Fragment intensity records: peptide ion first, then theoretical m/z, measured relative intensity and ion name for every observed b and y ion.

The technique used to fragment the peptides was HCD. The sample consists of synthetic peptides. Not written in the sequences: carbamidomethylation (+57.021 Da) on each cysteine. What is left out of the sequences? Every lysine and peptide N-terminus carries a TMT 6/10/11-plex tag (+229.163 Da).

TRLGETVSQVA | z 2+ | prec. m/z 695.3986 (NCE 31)
189.123  7 <y_2>
317.182  1 <y_3>
393.737  2 <b_5^2>
444.261  3 <b_6^2>
487.319  1 <b_2>
493.795  5 <b_7^2>
537.311  12 <b_8^2>
601.341  100 <b_9^2>
650.875  54 <b_10^2>
786.467  2 <b_5>
887.515  2 <b_6>
986.583  5 <b_7>
1073.615  4 <b_8>
1201.674  8 <b_9>

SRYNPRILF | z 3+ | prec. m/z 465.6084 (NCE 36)
166.086  78 <y_1>
237.155  26 <b_2^2>
279.170  13 <y_2>
317.202  9 <b_1>
318.687  4 <b_3^2>
375.708  100 <b_4^2>
392.254  4 <y_3>
424.235  13 <b_5^2>
502.285  17 <b_6^2>
548.355  9 <y_4>
558.827  4 <b_7^2>
636.367  17 <b_3>
645.408  91 <y_5>
750.410  4 <b_4>
759.451  22 <y_6>
847.462  9 <b_5>
922.515  26 <y_7>

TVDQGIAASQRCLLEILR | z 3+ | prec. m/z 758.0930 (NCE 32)
175.119  100 <y_1>
545.313  100 <b_3>
864.483  100 <y_15^2>
936.496  100 <b_15^2>

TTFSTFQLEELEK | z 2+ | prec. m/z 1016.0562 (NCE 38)
331.218  51 <b_1>
376.276  100 <y_1>
432.266  55 <b_2>
505.318  49 <y_2>
579.334  41 <b_3>
618.402  47 <y_3>
666.366  41 <b_4>
747.445  35 <y_4>
767.414  43 <b_5>
876.488  27 <y_5>
914.482  28 <b_6>
989.572  24 <y_6>
1042.541  49 <b_7>
1117.630  14 <y_7>
1155.625  17 <b_8>
1264.699  12 <y_8>
1284.667  20 <b_9>
1365.746  9 <y_9>
1413.710  14 <b_10>
1452.778  9 <y_10>
1526.794  5 <b_11>
1599.847  3 <y_11>
1655.837  3 <b_12>
1700.894  2 <y_12>

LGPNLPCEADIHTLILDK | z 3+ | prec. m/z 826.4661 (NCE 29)
343.254  20 <b_1>
376.276  65 <y_1>
400.276  11 <b_2>
491.303  49 <y_2>
534.834  39 <y_7^2>
591.376  32 <y_8^2>
604.387  86 <y_3>
611.371  16 <b_4>
684.408  6 <y_10^2>
717.471  84 <y_4>
724.456  85 <b_5>
748.930  3 <y_11^2>
773.898  62 <b_12^2>
824.422  73 <b_13^2>
830.555  72 <y_5>
877.471  13 <y_13^2>
880.964  33 <b_14^2>
931.603  95 <y_6>
937.506  39 <b_15^2>
981.539  7 <b_7>
994.048  12 <b_16^2>
1039.561  4 <y_16^2>
1051.561  17 <b_17^2>
1068.072  11 <y_17^2>
1068.661  37 <y_7>
1110.582  12 <b_8>
1181.745  7 <y_8>
1296.646  100 <b_10>
1409.730  67 <b_11>
1496.852  2 <y_11>
1753.936  2 <y_13>